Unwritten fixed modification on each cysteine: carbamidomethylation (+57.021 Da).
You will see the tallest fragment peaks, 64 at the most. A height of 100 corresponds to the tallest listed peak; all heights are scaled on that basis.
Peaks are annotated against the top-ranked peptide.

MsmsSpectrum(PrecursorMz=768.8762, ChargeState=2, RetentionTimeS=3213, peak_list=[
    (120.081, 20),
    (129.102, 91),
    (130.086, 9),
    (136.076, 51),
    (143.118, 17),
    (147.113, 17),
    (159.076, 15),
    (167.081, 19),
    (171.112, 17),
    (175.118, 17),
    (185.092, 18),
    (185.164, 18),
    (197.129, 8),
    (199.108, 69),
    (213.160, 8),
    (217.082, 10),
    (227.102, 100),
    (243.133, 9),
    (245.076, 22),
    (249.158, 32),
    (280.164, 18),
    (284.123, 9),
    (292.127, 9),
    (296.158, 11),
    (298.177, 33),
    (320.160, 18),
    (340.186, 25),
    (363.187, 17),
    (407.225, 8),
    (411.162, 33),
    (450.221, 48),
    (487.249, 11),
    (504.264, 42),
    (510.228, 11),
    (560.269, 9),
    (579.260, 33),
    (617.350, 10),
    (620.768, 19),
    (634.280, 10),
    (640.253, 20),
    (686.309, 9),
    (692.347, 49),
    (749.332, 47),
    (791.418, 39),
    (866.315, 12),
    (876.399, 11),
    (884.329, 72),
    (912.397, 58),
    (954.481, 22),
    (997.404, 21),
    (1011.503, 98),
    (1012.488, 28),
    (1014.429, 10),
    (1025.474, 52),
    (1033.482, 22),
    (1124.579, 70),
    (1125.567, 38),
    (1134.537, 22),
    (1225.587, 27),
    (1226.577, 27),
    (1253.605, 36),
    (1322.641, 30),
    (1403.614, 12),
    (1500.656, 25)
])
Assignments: 147.11 = y1 +K, 363.19 = y3 +TD, 450.22 = y4 +S, 579.26 = y5 +E, 692.35 = y6 +I, 791.42 = y7 +V, 954.48 = y8 +Y, 1011.50 = y9 +G, 1124.58 = y10 +L, 1253.61 = y11 +E, 284.12 = b3 +DAP, 129.10 = y1-H2O, 130.09 = y1-NH3, 159.08 = a2, 320.16 = GYV internal, 340.19 = PEL internal, 560.27 = PELGY internal, 136.08 = Imm-Y
Proposed sequence: DAPELGYVIESTDK - 0.99
Mods: none
Elemental formula: C67H105N15O26
Mass error: +1.5 ppm
Share of listed intensity explained: 36%
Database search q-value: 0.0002
Protein match: Nuclear protein localization protein 4 homolog (LOC409841, A0A7M7H7D0)
Protein's organism: Apis mellifera
Neutral mass: 1535.738 Da

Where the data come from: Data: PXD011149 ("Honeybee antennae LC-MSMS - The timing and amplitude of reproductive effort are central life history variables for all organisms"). The sample was obtained from Apis mellifera. The proteins had been digested by trypsin. The experiment used Q Exactive as its mass spectrometer.